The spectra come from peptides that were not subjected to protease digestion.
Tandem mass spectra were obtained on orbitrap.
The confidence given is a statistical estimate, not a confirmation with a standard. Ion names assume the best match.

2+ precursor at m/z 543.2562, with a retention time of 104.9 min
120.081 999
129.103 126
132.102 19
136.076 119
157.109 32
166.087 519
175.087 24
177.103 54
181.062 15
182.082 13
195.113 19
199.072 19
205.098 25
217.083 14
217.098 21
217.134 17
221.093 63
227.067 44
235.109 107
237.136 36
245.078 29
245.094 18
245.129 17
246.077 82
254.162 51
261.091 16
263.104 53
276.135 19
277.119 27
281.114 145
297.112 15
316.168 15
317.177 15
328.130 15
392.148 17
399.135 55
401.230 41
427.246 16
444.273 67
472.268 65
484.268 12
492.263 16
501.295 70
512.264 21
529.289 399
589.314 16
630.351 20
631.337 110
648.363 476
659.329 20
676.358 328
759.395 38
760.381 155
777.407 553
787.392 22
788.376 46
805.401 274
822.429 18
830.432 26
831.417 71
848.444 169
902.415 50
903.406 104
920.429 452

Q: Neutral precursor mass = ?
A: The calculation (m/z − 1.00728) × 2 returns 1084.498 Da.

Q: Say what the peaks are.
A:
ion	m/z
y1 +F	166.087
y2 +D	281.114
b2 +RP	254.162
b3 +F	401.230
b4 +A	472.268
b5 +G	529.289
b6 +F	676.358
b7 +E	805.401
b8 +D	920.429
y2-H2O	263.104
y3-H2O	392.148
b2-NH3	237.136
b5-NH3	512.264
b6-NH3	659.329
b7-H2O	787.392
b7-NH3	788.376
b8-H2O	902.415
b8-NH3	903.406
a4	444.273
a5	501.295
a6	648.363
a7	777.407
internal GF-CO	177.103
internal GF	205.098
internal ED-CO	217.083
internal PF-CO	217.134
internal ED-H2O	227.067
internal ED	245.078
internal PF	245.129
internal FAG	276.135
internal FE	277.119
internal PFA	316.168
imm F	120.081

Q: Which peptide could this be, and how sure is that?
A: {"RPFAGFEDF": "99%"}